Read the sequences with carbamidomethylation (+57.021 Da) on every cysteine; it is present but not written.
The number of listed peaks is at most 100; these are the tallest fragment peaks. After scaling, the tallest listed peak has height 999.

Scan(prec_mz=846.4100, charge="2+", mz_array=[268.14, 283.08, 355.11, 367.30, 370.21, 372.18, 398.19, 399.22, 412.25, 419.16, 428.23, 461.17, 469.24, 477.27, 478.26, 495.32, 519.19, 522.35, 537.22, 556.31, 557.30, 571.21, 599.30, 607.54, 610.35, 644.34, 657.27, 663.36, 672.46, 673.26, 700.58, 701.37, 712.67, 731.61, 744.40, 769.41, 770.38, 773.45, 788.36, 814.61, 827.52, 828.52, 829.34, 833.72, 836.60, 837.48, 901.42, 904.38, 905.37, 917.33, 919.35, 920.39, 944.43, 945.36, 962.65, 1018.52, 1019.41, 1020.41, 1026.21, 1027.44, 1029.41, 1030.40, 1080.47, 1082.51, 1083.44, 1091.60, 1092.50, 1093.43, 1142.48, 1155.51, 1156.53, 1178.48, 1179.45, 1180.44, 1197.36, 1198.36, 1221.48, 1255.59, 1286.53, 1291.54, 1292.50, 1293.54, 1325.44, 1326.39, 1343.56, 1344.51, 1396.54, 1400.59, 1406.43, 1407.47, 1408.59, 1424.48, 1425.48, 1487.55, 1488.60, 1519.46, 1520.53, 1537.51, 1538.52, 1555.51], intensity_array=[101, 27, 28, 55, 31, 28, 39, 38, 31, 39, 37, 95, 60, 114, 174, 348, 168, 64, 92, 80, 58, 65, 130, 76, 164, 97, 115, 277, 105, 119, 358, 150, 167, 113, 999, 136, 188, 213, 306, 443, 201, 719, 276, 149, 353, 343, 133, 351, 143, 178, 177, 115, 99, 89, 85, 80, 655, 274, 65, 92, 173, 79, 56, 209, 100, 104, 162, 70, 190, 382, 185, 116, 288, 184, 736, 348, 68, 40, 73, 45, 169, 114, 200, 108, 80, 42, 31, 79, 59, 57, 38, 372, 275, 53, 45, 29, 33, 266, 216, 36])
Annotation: 268.14 y2 +LK(+8), 367.30 y3 +V, 495.32 y4 +Q, 610.35 y5 +D, 773.45 y6 +Y, 904.38 y7 +M, 1019.41 y8 +D, 1155.51 y9 +K(+8), 1286.53 y10 +M, 1343.56 y11 +G, 672.46 y11 2+, 1400.59 y12 +G, 700.58 y12 2+, 1487.55 y13 +S, 744.40 y13 2+, 537.22 b6, 673.26 b7 +K(+8), 788.36 b8 +D, 919.35 b9 +M, 1082.51 b10 +Y, 1197.36 b11 +D, 599.30 b11 2+, 1325.44 b12 +Q, 1424.48 b13 +V, 1537.51 b14 +L, 769.41 b14 2+, 477.27 y4-H2O, 478.26 y4-NH3, 519.19 b6-H2O, 770.38 b8-H2O, 901.42 b9-H2O, 1179.45 b11-H2O, 1406.43 b13-H2O, 1519.46 b14-H2O, 1520.53 b14-NH3, 1396.54 a13, 663.36 b12 2+ or y11-H2O 2+, 905.37 y7 isotope, 920.39 b9 isotope, 1020.41 y8 isotope, 1083.44 b10 isotope, 1156.53 y9 isotope, 1180.44 b11-H2O isotope, 1198.36 b11 isotope, 1326.39 b12 isotope, 1344.51 y11 isotope, 1425.48 b13 isotope, 1488.60 y13 isotope, 1538.52 b14 isotope
Leading candidate: GFSGGMK(+8)DMYDQVLK(+8)
Match confidence: 99%
Mods: a heavy SILAC label on K7 and a heavy SILAC label on K15
Calculated mass: 1690.8030 Da
Error: +1.5 ppm
Intensity explained: 63%
Order not fixed by the main ion series: G1-F2

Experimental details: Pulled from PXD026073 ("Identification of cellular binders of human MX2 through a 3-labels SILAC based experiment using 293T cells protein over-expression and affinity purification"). The sample analysed here came from Homo sapiens. The sample: strain: 293T; material: cell lysate; extract: streptavidin affinity purification. Enzymatic digestion was performed using trypsin. The instrument in this experiment was LTQ Orbitrap Velos. Fragment tolerance: 0.5 m/z.